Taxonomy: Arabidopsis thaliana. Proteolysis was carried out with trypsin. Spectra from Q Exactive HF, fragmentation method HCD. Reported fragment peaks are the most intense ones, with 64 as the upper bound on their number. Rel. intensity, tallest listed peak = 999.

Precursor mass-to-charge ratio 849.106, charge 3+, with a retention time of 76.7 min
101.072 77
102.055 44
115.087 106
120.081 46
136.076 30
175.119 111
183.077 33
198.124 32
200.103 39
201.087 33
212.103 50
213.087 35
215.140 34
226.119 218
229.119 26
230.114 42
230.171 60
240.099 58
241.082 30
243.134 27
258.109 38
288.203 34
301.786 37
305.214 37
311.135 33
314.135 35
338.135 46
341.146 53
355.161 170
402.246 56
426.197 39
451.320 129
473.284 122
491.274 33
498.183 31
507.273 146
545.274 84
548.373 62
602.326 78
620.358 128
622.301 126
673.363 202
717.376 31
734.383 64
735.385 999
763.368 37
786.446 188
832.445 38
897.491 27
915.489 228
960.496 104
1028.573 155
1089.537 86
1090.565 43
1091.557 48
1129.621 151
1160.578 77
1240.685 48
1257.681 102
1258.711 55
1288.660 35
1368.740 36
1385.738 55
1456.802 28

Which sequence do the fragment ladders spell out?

The neutral mass calculated from the precursor m/z 849.106 and charge 3+ is 2544.296 Da.

The y series goes from the C-terminus, and its starting value is water plus a proton (19.018):
y1 175.119: +156.101 = R
y2 288.203: +113.084 = L/I
y3 402.246: +114.043 = N
y4 473.284: +71.038 = A
y5 602.326: +129.042 = E
y6 673.363: +71.037 = A
y7 786.446: +113.083 = L/I
y8 915.489: +129.043 = E
y9 1028.573: +113.084 = L/I
y10 1129.621: +101.048 = T
y11 1257.681: +128.060 = Q
y12 1385.738: +128.057 = Q
Delta (MH+ - last y): 1159.57 = an unassigned stretch

b ladder as read from the N-terminus, with a proton (1.007) as the base:
b2 507.273: +506.266 = tentatively A + M, or D + S, after taking off the terminal +304.21, order unknown
b3 620.358: +113.085 = L/I
b4 735.385: +115.027 = D
b6 960.496: +225.111 = tentatively P + Q, order unknown
b7 1089.537: +129.041 = E
b8 1160.578: +71.041 = A

The steps fix (506.266 Da)LD(225.111 Da)EAQQTLELAEANLR, where a mass stands for residues that they leave open. L stands for leucine or isoleucine, which have the same mass.

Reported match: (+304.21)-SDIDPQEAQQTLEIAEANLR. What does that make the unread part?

506.266 = (+304.21)-SD (calculated 506.266)
225.111 = PQ (calculated 225.111)
Peptide mass: 2544.299 Da (calculated).

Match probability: 99%
Peak annotations: 735.385 [b4] | 915.489 [y8] | 226.119 [PQ internal] | 673.363 [y6] | 786.446 [y7] | 355.161 [PQE internal] | 1028.573 [y9] | 1129.621 [y10] | 507.273 [b2] | 620.358 [b3] | 473.284 [y4] | 175.119 [y1] | 960.496 [b6] | 1257.681 [y11] | 1089.537 [b7] | 602.326 [y5] | 101.072 [immonium Q] | 1160.578 [b8] | 240.099 [QE-H2O internal] | 402.246 [y3] | 1385.738 [y12] | 341.146 [DPQ internal] | 212.103 [QT-H2O internal] | 102.055 [immonium E] | 230.114 [QT internal] | 200.103 [AQ internal] | 426.197 [PQEA internal] | 258.109 [QE internal] | 305.214 [tag ion] | 213.087 [DP internal] | 215.140 [TL internal] | 288.203 [y2] | 183.077 [EA-H2O internal] | 201.087 [EA internal] | 198.124 [PQ-CO internal] | 717.376 [b4-H2O] | 243.134 [LE internal] | 229.119 [DI internal]